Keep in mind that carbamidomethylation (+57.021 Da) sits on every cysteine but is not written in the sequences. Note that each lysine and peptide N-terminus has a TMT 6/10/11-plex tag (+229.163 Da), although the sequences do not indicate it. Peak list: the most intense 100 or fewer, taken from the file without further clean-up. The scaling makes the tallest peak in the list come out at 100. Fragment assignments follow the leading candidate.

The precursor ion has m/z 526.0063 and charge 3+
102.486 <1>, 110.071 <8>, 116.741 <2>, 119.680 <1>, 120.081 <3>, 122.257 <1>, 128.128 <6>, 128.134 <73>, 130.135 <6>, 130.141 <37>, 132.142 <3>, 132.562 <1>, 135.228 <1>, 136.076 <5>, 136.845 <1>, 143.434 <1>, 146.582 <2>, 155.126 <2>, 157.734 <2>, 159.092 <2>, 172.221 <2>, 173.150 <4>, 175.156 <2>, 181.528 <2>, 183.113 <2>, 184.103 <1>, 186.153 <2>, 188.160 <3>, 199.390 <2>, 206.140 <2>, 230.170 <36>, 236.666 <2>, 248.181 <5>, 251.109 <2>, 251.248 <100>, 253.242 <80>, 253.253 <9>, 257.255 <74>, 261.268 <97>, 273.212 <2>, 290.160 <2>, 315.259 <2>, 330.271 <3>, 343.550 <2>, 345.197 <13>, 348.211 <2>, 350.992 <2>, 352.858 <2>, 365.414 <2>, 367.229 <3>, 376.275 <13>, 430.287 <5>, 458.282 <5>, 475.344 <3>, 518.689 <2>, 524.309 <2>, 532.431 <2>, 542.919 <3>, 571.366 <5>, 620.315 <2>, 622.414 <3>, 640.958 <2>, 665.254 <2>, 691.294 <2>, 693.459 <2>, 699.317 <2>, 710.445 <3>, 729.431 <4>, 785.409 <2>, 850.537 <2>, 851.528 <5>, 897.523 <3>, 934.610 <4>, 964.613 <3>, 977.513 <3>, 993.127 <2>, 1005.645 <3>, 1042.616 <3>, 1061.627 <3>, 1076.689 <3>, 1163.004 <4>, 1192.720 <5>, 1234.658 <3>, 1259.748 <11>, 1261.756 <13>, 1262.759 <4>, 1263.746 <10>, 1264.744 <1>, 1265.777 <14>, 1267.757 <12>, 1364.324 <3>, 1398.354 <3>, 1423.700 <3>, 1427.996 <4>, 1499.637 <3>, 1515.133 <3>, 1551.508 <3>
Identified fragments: reporter 128.128 | reporter 128.134 | reporter 130.135 | reporter 130.141 | tag ion 230.170 | b1 345.197 | y1 376.275 | a2 430.287 | b2 458.282 | b3 571.366 | b5 729.431 | y4 934.610 | y5 1005.645
Proposed peptide: DILASNKK - highly likely
Modifications: only the fixed ones; Elemental formula: C62[13C]12H129N14[15N]3O19; Calculated mass: 1574.9964 Da; Source protein: Kinesin-like protein (MGAL_10B032452, A0A8B6EJE5); Protein positions: 635-642; Order not fixed by the main ion series: N6-K7

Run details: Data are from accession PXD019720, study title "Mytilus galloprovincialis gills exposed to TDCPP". The sample was obtained from Mytilus galloprovincialis. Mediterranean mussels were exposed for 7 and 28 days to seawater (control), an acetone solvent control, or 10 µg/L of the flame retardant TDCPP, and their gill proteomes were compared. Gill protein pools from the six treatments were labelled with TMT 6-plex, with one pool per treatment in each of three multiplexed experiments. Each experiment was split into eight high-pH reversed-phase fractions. The sample was digested using trypsin. Recorded on LTQ Orbitrap Elite.